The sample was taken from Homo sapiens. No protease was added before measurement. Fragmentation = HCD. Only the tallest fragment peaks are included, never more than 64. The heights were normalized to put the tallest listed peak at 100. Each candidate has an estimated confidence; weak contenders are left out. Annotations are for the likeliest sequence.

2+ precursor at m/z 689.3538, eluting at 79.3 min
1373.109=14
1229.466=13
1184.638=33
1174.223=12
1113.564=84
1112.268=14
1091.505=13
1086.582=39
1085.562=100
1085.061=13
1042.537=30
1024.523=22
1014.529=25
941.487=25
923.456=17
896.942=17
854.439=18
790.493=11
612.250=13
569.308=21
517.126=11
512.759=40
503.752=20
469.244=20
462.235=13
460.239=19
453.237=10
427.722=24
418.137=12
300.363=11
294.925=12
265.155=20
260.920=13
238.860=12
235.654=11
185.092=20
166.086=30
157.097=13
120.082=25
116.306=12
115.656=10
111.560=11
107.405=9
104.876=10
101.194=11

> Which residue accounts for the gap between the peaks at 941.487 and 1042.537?
The two peaks differ by 101.050; this matches threonine (T), residue mass 101.048.

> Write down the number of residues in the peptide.
13 amino acid residues.

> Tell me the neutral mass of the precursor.
Evaluating 2 × (m/z − 1.00728) gives 1376.693 Da.

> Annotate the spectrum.
y_1 +F: 166.086
y_2 +V: 265.155
b_2 +SP: 185.092
b_5 +VER: 569.308
b_8 +PST: 854.439
b_8(2+): 427.722
b_9 +S: 941.487
b_10 +T: 1042.537
b_11 +A: 1113.564
b_9-H2O: 923.456
b_9-H2O(2+): 462.235
b_10-H2O: 1024.523
b_10-H2O(2+): 512.759
a_2: 157.097
a_10: 1014.529
a_11: 1085.562
imm F: 120.082

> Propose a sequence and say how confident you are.
SPVERPSTSTAVF
Probability correct: 0.99

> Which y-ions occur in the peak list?
y1 and y2.

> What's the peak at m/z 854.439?
At m/z 854.439: b_8, corresponding to the first 8 residues (SPVERPST), charge 1+.